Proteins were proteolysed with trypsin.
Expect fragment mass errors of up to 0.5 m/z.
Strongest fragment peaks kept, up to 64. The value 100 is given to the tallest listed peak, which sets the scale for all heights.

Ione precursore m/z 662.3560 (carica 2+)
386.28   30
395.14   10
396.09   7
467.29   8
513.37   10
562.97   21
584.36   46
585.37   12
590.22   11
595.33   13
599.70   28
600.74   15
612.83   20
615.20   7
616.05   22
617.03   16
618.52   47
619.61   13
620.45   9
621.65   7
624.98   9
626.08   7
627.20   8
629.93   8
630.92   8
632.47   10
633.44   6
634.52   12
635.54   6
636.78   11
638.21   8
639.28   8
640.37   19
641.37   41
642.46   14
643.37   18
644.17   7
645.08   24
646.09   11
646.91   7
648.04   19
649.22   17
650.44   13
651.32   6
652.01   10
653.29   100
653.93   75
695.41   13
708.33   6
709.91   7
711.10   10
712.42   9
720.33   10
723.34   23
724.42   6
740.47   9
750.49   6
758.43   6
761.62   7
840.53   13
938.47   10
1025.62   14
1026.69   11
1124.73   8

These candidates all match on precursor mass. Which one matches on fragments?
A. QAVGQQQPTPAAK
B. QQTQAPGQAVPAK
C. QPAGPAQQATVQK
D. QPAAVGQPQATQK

Answer A: QAVGQQQPTPAAK. Tally of matched b and y ions: 10 for A, 2 for B, 1 for C and 2 for D.

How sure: confident
Peak assignments: 386.28 -> y4, 467.29 -> b5-NH3, 513.37 -> y10^2, 562.97 -> y11^2, 584.36 -> y6, 585.37 -> y6 M+1, 595.33 -> b6-NH3, 653.29 -> p-H2O^2, 695.41 -> y7-NH3, 712.42 -> y7, 723.34 -> b7-NH3, 724.42 -> b7-NH3 M+1, 740.47 -> b7, 840.53 -> y8, 938.47 -> b9, 1025.62 -> y10, 1026.69 -> y10 M+1, 1124.73 -> y11